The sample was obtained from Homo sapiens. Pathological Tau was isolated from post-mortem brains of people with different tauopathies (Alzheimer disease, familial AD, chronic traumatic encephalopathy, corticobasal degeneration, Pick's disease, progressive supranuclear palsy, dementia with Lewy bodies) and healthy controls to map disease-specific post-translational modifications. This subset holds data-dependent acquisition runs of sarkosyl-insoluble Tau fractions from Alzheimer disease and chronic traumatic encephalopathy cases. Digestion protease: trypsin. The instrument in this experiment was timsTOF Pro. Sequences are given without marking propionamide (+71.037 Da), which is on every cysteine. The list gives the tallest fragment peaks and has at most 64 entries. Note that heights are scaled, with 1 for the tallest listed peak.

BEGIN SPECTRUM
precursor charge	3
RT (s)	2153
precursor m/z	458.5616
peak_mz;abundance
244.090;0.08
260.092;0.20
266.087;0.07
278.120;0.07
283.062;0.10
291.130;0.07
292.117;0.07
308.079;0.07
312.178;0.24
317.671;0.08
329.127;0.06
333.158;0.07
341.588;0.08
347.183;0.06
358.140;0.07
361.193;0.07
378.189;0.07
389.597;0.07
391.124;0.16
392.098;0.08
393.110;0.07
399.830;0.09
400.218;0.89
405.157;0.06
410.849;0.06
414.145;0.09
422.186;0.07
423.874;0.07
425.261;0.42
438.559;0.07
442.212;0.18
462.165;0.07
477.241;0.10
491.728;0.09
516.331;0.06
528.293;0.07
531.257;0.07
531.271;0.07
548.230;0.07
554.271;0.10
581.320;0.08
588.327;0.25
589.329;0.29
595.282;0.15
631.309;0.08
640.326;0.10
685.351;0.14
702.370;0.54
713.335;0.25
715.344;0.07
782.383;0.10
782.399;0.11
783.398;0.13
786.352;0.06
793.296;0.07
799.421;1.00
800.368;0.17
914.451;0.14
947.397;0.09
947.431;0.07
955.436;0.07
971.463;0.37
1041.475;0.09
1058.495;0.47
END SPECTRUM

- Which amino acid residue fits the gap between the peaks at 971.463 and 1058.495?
  Subtraction gives 87.032, which matches the residue mass of serine (S) (87.032).

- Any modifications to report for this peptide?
  No, none to report.

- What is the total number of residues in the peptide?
  The peptide has 12 residues.

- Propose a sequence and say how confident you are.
  1. LAMSGDPNYLHR, probability 0.99

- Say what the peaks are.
  312.178 y2 | 400.218 y6++ | 425.261 y3 | 442.212 b5-H2O | 477.241 y8-H2O++ | 588.327 y4 | 595.282 y10++ | 685.351 y5-NH3 | 702.370 y5 | 782.399 y6-NH3 | 786.352 b8 | 799.421 y6 | 914.451 y7 | 971.463 y8 | 1041.475 y9-NH3 | 1058.495 y9